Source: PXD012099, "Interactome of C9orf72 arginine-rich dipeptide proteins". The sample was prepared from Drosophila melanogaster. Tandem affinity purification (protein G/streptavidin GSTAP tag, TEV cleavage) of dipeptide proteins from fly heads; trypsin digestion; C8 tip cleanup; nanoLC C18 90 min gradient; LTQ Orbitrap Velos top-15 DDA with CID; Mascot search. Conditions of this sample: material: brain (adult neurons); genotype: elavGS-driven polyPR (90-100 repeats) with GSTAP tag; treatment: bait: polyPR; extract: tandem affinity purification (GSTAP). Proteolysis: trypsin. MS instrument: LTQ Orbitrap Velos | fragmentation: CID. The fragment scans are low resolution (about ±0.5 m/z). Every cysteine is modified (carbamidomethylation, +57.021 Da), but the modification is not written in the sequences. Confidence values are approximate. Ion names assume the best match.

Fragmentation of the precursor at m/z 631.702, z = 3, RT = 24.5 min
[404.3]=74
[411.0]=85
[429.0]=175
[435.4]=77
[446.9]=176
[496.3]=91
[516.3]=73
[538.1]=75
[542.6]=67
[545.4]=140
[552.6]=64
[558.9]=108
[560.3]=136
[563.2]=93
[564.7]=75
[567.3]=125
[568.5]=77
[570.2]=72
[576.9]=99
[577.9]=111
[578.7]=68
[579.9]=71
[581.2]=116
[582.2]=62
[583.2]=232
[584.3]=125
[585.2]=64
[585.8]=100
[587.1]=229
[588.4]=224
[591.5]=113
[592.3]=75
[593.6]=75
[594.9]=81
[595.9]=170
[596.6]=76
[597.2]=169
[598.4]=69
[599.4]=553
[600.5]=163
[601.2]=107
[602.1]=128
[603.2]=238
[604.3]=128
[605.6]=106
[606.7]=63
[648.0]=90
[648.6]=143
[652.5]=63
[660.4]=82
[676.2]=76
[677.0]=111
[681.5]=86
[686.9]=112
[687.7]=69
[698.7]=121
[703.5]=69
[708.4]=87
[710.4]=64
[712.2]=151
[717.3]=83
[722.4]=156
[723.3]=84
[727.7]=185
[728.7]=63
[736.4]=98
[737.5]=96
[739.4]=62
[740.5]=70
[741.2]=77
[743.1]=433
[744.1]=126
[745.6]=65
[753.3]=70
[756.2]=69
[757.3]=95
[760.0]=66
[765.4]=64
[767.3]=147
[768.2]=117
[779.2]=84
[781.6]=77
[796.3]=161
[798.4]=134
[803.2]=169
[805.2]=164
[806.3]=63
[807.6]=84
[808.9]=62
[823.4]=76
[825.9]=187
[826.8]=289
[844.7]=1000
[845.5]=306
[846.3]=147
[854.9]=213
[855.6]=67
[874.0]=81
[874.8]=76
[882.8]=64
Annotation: none made
ID: unassigned
Neutral mass: 1892.084 Da